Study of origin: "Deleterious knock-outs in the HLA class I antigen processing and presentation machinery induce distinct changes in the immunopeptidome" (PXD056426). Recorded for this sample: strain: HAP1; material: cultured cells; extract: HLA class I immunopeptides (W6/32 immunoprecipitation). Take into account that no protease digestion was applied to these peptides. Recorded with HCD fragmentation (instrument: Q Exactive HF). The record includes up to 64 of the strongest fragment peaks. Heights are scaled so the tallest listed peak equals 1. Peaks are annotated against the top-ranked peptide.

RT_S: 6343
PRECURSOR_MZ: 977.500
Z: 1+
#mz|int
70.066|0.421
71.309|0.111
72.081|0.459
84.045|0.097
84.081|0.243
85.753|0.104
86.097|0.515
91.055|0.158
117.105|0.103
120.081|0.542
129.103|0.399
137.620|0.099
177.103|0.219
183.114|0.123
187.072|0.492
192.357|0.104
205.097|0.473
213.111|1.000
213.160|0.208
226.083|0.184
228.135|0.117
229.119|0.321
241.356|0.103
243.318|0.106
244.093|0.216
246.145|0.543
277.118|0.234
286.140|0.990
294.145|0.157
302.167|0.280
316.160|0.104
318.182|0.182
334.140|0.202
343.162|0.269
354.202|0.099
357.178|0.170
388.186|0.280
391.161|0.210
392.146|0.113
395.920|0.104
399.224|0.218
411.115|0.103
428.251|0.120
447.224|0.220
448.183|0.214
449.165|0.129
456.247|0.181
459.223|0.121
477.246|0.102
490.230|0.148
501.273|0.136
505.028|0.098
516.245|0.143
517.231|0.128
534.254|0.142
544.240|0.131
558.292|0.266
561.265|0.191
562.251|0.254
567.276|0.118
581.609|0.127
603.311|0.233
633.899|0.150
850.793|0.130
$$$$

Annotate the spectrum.
246.15 y2 +NL | 187.07 b2 +GE | 286.14 b3 +V | 399.22 b4 +L | 456.25 b5 +G | 603.31 b6 +F | 228.14 y2-H2O | 357.18 y3-H2O | 561.27 y5-H2O | 562.25 y5-NH3 | 428.25 a5 | 318.18 internal LGF | 334.14 internal GFE | 391.16 internal FEN | 447.22 internal LGFE | 448.18 internal GFEN | 72.08 immonium V | 84.05 immonium E-H2O | 86.10 immonium L/I | 120.08 immonium F

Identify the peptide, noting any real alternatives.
{"GEVLGFENL": "99%"}

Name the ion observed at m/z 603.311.
mz=603.311; ion=b6; description=the first 6 residues (GEVLGF), charge 1+

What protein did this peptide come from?
Importin-9 (IPO9, Q96P70), residues 324 to 332.

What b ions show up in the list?
b2, b3, b4, b5 and b6.

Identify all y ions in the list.
y2.